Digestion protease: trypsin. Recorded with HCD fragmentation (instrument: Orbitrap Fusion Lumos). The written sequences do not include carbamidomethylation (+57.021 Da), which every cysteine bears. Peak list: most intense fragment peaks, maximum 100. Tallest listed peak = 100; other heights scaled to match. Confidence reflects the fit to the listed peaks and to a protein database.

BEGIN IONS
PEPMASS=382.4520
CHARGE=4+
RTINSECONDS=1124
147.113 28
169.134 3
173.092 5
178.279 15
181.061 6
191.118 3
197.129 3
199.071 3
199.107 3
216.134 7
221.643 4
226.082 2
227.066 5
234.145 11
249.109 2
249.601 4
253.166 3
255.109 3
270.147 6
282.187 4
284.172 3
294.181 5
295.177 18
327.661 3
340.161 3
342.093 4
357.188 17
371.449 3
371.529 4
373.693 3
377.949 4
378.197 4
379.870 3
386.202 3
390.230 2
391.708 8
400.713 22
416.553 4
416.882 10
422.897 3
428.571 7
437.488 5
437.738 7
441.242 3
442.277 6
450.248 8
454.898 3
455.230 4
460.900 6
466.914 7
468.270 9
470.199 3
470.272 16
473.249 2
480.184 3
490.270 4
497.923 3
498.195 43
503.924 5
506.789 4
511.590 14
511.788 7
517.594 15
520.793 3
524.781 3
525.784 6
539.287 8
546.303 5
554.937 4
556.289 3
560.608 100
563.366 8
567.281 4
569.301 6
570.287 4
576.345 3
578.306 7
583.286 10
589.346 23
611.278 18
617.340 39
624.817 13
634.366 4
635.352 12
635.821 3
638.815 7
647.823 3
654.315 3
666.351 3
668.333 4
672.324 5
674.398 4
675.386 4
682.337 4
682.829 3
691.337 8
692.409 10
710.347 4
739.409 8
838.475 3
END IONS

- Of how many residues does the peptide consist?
  It has 12 residues.

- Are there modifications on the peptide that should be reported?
  Modifications to report: none.

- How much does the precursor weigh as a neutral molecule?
  1525.779 Da, the result of (m/z minus 1.00728) times 4.

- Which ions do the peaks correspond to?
  y1 +K 147.113; y2 +S 234.145; y6(2+) 400.713; y7(2+) +V 450.248; y8(2+) +L 506.789; y9(3+) +R 390.230; y10(3+) +D 428.571; y11(3+) +D 466.914; b9(3+) 386.202; b11(3+) +HS 460.900; y2-18 216.134; y6-18(2+) 391.708; y7-18(2+) 441.242; b2-18 226.082; b2-17 227.066; b3-17 342.093; b4-17 498.195; b4-18(2+) 249.109; b4-17(2+) 249.601; b5-17 611.278; b6-17 710.347; b8-17(2+) 490.270; b9-17(2+) 570.287; b10-17(2+) 638.815; b11-17(2+) 682.337; precursor-18(4+) 377.949; precursor-17(4+) 378.197; int(LRCH) 567.281

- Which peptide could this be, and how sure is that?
  * QDDRLVLRCHSK, 0.99

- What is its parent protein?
  Rho guanine nucleotide exchange factor 12 (ARHGEF12, Q9NZN5, Homo sapiens), residues 1053 to 1064 (not unique: other genes encoding it, 1).

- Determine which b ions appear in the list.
  b9 and b11.

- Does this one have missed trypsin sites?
  Yes, 2: after R4 and R8.

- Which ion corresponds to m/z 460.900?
  m/z 460.900 represents b11(3+), namely the first 11 residues (QDDRLVLRCHS), charge 3+.